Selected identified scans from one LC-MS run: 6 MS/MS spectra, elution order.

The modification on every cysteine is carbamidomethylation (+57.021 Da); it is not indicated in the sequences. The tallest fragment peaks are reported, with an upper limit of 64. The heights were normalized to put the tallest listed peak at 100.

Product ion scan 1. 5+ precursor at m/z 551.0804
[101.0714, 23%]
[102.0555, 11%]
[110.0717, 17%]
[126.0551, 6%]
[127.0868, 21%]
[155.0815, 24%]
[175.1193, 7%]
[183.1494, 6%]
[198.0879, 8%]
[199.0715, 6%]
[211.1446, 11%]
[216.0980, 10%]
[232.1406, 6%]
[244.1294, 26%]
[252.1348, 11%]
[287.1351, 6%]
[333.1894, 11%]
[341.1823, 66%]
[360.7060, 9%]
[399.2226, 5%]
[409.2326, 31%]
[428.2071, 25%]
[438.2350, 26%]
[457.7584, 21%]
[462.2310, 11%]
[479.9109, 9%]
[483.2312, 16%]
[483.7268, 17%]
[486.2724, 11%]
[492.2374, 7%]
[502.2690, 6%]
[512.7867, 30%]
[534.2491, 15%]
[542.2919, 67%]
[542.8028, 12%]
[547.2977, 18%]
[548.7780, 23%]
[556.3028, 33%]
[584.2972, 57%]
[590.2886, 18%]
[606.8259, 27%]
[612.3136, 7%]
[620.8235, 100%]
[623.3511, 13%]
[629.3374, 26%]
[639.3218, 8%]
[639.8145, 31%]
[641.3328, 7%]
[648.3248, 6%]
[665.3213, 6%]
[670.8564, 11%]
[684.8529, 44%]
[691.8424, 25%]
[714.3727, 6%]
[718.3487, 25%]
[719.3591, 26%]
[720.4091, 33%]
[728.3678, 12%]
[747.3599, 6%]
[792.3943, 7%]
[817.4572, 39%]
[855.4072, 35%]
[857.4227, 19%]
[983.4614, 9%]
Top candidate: RLQQDRLNSEQSQALQHQQETGR at M+1
Confidence in the match: good
Modified residues: none
Intensity explained: 57%
From protein: Envoplakin (EVPL, Q92817)
Position in protein: 63-85
Ions assigned: 620.8235 [b10++] | 584.2972 [y10++] | 684.8529 [b11++] | 855.4072 [y7] | 556.3028 [b9++] | 639.8145 [y11-NH3++] | 512.7867 [b8++] | 719.3591 [b12-H2O++] | 718.3487 [y6] | 691.8424 [y12++] | 428.2071 [y7++] | 101.0714 [immonium Q] | 548.7780 [y9++] | 127.0868 [b2-NH3++] | 547.2977 [b9-H2O++] | 590.2886 [y5] | 483.7268 [y8-NH3++] | 110.0717 [immonium H] | 483.2312 [y8-H2O++] | 728.3678 [b12++] | 462.2310 [y4] | 102.0555 [immonium E] | 333.1894 [y3] | 216.0980 [int(QS)] | 983.4614 [y8] | 198.0879 [int(QS-H2O)] | 639.3218 [y11-H2O++] | 641.3328 [b5] | 175.1193 [y1] | 612.3136 [b10-NH3++] | 492.2374 [y8++] | 792.3943 [b13++] | 747.3599 [y13-NH3++] | 287.1351 [y5-NH3++] | 232.1406 [y2] | 648.3248 [y11++] | 399.2226 [b6++]

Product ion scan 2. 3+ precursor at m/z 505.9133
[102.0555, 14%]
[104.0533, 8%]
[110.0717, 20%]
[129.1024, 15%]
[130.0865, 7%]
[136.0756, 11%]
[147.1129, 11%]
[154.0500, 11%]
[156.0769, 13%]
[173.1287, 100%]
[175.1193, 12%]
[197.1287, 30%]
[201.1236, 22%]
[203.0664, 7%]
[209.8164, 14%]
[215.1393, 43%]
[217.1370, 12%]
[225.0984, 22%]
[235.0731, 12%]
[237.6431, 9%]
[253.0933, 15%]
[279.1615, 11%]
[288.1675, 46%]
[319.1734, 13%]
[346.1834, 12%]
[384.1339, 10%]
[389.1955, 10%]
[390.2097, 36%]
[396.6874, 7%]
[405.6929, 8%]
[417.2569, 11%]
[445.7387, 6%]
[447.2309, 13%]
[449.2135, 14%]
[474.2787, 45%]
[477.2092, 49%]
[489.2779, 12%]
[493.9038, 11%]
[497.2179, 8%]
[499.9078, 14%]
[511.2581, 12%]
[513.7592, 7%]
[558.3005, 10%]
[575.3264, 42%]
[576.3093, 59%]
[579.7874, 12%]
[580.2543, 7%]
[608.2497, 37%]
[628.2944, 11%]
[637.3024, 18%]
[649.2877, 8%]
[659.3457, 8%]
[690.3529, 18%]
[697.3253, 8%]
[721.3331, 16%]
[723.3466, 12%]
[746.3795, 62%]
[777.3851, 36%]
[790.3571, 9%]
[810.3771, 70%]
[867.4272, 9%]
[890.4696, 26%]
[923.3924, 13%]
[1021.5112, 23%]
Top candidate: ELN(+0.98)HMLSDTGNRK
Confidence in the match: firm
Modified residues: deamidation on N3
Precursor error: +2.2 ppm
Intensity explained: 61%
From protein: Protein S100-A16 (S100A16, Q96FQ6)
Position in protein: 45-57
Ions assigned: 173.1287 [int(LS-CO)] | 477.2092 [b4-H2O] | 288.1675 [y5++] | 474.2787 [y4] | 215.1393 [a2] | 575.3264 [y5] | 608.2497 [b5-H2O] | 777.3851 [y7] | 890.4696 [y8] | 1021.5112 [y9] | 225.0984 [int(N(+0.98)H-CO)] | 201.1236 [int(LS)] | 110.0717 [immonium H] | 690.3529 [y6] | 637.3024 [y11++] | 721.3331 [b6-H2O] | 253.0933 [int(N(+0.98)H)] | 129.1024 [y1-H2O] | 499.9078 [precursor-H2O+++] | 102.0555 [a1] | 923.3924 [b8-H2O] | 579.7874 [y10++] | 511.2581 [y9++] | 417.2569 [y3] | 628.2944 [y11-H2O++] | 147.1129 [y1] | 279.1615 [y5-H2O++] | 389.1955 [y7++] | 384.1339 [int(N(+0.98)HM)] | 558.3005 [y5-NH3] | 237.6431 [y4++] | 104.0533 [immonium M] | 497.2179 [int(LN(+0.98)HM)] | 203.0664 [int(SD)] | 130.0865 [y1-NH3] | 445.7387 [y8++]

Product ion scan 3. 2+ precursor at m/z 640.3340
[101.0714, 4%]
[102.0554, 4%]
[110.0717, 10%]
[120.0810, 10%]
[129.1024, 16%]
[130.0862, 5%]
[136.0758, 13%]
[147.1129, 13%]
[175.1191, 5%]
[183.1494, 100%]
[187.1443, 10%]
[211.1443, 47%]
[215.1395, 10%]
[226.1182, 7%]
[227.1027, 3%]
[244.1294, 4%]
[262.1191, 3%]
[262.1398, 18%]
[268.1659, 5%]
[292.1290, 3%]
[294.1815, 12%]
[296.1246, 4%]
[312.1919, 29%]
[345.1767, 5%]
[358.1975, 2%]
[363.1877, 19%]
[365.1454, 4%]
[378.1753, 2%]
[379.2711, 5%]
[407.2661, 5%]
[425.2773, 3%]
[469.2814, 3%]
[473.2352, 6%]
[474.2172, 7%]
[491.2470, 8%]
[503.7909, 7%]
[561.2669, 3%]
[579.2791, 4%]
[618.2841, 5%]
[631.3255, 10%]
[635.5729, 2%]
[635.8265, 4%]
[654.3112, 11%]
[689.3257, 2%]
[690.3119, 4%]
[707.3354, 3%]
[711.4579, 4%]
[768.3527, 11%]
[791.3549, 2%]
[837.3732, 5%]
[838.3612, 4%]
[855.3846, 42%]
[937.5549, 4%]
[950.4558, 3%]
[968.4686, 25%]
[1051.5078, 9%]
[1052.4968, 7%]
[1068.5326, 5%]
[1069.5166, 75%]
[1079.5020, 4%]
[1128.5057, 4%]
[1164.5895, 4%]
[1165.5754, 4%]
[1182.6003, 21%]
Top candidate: PLTLSNYQTN(+0.98)K
Confidence in the match: firm
Modified residues: deamidation on N10
Precursor error: +6.1 ppm
Intensity explained: 82%
From protein: Cystatin-B (CSTB, P04080)
Position in protein: 79-89
Ions assigned: 183.1494 [a2] | 1069.5166 [y9] | 211.1443 [b2] | 855.3846 [y7] | 312.1919 [b3] | 968.4686 [y8] | 1182.6003 [y10] | 363.1877 [y3] | 262.1398 [y2] | 129.1024 [y1-H2O] | 147.1129 [y1] | 136.0758 [immonium Y] | 294.1815 [b3-H2O] | 654.3112 [y5] | 768.3527 [y6] | 187.1443 [int(LT-CO)] | 215.1395 [int(LT)] | 631.3255 [precursor-H2O++] | 1051.5078 [y9-H2O] | 491.2470 [y4] | 474.2172 [y4-NH3] | 1052.4968 [y9-NH3] | 473.2352 [y4-H2O] | 130.0862 [y1-NH3] | 345.1767 [y3-H2O] | 837.3732 [y7-H2O] | 407.2661 [b4-H2O] | 244.1294 [y2-H2O] | 1164.5895 [y10-H2O] | 101.0714 [immonium Q] | 838.3612 [y7-NH3] | 1165.5754 [y10-NH3] | 365.1454 [int(SNY)] | 950.4558 [y8-H2O] | 292.1290 [int(YQ)] | 425.2773 [b4]

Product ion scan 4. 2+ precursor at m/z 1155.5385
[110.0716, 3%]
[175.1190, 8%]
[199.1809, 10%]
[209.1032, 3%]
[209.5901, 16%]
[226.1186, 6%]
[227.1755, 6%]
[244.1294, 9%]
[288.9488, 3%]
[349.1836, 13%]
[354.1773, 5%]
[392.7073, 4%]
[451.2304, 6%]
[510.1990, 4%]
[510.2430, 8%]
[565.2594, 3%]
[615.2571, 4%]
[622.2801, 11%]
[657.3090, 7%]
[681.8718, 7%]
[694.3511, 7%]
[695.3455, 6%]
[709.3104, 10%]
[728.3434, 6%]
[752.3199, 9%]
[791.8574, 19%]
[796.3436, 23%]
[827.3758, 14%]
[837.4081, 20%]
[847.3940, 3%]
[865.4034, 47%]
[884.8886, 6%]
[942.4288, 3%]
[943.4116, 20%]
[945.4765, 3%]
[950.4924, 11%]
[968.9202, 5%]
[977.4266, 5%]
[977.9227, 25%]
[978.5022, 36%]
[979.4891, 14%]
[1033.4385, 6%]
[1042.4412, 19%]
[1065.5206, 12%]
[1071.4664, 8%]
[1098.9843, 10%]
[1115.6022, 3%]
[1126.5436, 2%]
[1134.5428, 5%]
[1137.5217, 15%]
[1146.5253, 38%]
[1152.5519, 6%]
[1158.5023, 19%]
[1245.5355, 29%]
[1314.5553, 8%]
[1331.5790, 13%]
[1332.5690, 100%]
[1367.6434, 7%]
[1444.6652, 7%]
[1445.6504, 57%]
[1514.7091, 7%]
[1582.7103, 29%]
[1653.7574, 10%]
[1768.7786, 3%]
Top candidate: LLEGEDAHLSSSQFSSGSQ(+0.98)SSR
Confidence in the match: good
Modified residues: deamidation on Q19
Precursor error: +9.4 ppm
Intensity explained: 76%
From protein: Keratin, type I cytoskeletal 14 (KRT14, P02533)
Position in protein: 418-439
Ions assigned: 1332.5690 [y13] | 1445.6504 [y14] | 865.4034 [b8] | 1146.5253 [precursor-H2O++] | 1245.5355 [y12] | 1582.7103 [y15] | 977.9227 [y19++] | 796.3436 [y8] | 943.4116 [y9] | 837.4081 [a8] | 1158.5023 [y11] | 791.8574 [y15++] | 1042.4412 [y20++] | 827.3758 [y16++] | 349.1836 [y3] | 1065.5206 [b10] | 622.2801 [y6] | 709.3104 [y7] | 1653.7574 [y16] | 1098.9843 [y21++] | 199.1809 [a2] | 1314.5553 [y13-H2O] | 1071.4664 [y10] | 175.1190 [y1] | 1367.6434 [b13] | 657.3090 [b6] | 1514.7091 [b14] | 1152.5519 [b11] | 884.8886 [y17++] | 227.1755 [b2] | 1033.4385 [y20-H2O++] | 728.3434 [b7] | 1134.5428 [b11-H2O] | 968.9202 [y19-H2O++] | 110.0716 [immonium H] | 1768.7786 [y17] | 565.2594 [y5] | 847.3940 [b8-H2O] | 209.1032 [int(AH)]

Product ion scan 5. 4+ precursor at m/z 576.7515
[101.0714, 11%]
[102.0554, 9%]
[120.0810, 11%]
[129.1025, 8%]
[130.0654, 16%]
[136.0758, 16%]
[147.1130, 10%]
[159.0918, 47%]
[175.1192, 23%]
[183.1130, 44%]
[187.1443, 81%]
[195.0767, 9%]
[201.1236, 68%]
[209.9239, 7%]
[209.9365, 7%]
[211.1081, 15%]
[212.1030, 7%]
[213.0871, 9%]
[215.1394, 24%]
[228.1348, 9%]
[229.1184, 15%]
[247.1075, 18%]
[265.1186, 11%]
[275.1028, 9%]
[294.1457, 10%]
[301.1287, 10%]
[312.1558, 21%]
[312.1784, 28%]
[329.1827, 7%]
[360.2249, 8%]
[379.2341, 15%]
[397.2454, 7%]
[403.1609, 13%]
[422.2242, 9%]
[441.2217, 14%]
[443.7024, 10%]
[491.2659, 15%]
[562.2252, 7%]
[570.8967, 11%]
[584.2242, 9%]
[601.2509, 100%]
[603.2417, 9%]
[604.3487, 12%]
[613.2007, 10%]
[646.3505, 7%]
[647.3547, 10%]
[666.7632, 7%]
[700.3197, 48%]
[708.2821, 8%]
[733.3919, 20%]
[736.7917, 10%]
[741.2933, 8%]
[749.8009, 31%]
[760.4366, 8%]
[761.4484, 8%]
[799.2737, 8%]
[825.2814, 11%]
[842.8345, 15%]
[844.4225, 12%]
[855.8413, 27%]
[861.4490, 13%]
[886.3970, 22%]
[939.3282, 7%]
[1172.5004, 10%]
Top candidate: EVTINPDTTCGNDWVCEHR at M+1
Confidence in the match: good
Modified residues: only the fixed ones
Intensity explained: 55%
Ions assigned: 601.2509 [y4] | 187.1443 [int(TI-CO)] | 201.1236 [a2] | 700.3197 [y5] | 159.0918 [immonium W] | 312.1784 [y2] | 215.1394 [int(TI)] | 175.1192 [y1] | 886.3970 [y6] | 312.1558 [b3-H2O] | 211.1081 [b2-H2O] | 229.1184 [b2] | 441.2217 [y3] | 301.1287 [y4++] | 443.7024 [y6++] | 1172.5004 [y9] | 213.0871 [int(PD)] | 228.1348 [int(IN)] | 584.2242 [y4-NH3] | 102.0554 [a1] | 708.2821 [y11-H2O++] | 212.1030 [int(NP)] | 329.1827 [int(TIN)] | 666.7632 [y10++]

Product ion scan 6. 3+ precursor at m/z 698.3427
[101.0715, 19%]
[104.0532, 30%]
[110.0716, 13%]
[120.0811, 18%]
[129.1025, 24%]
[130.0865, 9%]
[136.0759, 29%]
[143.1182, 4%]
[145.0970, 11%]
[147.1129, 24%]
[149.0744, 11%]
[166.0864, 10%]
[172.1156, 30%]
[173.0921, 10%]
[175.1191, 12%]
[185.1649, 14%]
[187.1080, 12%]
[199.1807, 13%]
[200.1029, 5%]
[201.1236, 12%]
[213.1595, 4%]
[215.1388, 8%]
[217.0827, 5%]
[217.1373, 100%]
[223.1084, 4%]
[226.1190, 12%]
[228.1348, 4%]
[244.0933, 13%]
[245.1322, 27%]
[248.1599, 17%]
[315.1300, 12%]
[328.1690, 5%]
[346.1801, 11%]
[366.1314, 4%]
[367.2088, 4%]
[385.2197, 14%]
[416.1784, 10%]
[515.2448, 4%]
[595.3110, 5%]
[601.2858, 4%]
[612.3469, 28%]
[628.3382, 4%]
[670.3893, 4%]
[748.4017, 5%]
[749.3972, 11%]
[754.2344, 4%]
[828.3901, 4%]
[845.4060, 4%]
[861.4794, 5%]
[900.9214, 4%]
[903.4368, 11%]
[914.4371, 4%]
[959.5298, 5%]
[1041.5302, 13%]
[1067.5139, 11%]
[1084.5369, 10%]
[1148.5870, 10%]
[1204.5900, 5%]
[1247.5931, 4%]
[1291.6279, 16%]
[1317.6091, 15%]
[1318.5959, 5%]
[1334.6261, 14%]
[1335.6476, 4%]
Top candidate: MLTAQDVSYDEARN(+0.98)LHTK
Confidence in the match: good
Modified residues: deamidation on N14
Precursor error: +8.0 ppm
Intensity explained: 60%
From protein: Spectrin beta chain, non-erythrocytic 2 (SPTBN2, O15020)
Position in protein: 1298-1315
Ions assigned: 217.1373 [a2] | 104.0532 [immonium M] | 136.0759 [immonium Y] | 245.1322 [b2] | 147.1129 [y1] | 129.1025 [y1-H2O] | 101.0715 [immonium Q] | 248.1599 [y2] | 1317.6091 [y11-NH3] | 385.2197 [y3] | 1334.6261 [y11] | 244.0933 [int(QD)] | 110.0716 [immonium H] | 315.1300 [int(AQD)] | 187.1080 [int(VS)] | 1067.5139 [y9-NH3] | 346.1801 [b3] | 145.0970 [int(TA-CO)] | 173.0921 [int(TA)] | 1084.5369 [y9] | 416.1784 [int(TAQD)] | 130.0865 [y1-NH3] | 215.1388 [int(LT)] | 328.1690 [b3-H2O] | 200.1029 [int(AQ)] | 366.1314 [int(SYD)] | 1247.5931 [y10] | 367.2088 [y3-H2O] | 828.3901 [b8-H2O]

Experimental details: The biological source of the sample is Homo sapiens. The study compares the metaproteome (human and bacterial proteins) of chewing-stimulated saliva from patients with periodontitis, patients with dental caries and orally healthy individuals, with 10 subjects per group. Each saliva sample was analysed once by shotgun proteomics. The sample: material: stimulated saliva; extract: LysC and trypsin digest; method: nano-LC C18 reversed phase, Q Exactive HF, top12 DDA HCD. The protein sample was treated with trypsin for digestion. Precursors were fragmented using HCD.